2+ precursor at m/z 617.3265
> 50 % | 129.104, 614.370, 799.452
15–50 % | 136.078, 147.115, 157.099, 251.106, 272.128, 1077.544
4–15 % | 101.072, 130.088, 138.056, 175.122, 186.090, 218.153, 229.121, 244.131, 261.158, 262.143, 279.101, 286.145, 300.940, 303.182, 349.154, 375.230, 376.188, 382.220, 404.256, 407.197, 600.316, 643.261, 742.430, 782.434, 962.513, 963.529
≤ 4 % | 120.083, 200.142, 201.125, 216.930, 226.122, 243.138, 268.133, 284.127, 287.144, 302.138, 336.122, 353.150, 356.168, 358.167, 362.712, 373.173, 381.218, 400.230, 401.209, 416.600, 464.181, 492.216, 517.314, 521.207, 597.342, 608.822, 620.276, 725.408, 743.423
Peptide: GVDYGQPTIQR, probable, 90%
Mods: none
Calculated monoisotopic mass: 1232.6149 Da
Intensity explained: 68%
Observed mass: 1232.638 Da
Assignments: 101.072 Q immonium; 129.104 a2; 136.078 Y immonium; 157.099 b2; 175.122 y1; 186.090 int(GQ); 226.122 int(QP); 244.131 a3; 251.106 int(DY-28); 272.128 b3; 279.101 int(DY); 303.182 y2; 336.122 int(DYG); 349.154 int(YGQ); 362.712 y6-18^2; 400.230 y7^2; 464.181 int(DYGQ); 492.216 b5; 517.314 y4; 597.342 y5-17; 614.370 y5; 620.276 b6; 725.408 y6-17; 742.430 y6; 799.452 y7; 962.513 y8; 1077.544 y9

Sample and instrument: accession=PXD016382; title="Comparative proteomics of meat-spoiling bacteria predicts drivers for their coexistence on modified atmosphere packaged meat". The protease here was trypsin. Spectra were recorded on Q Exactive HF-X using HCD fragmentation.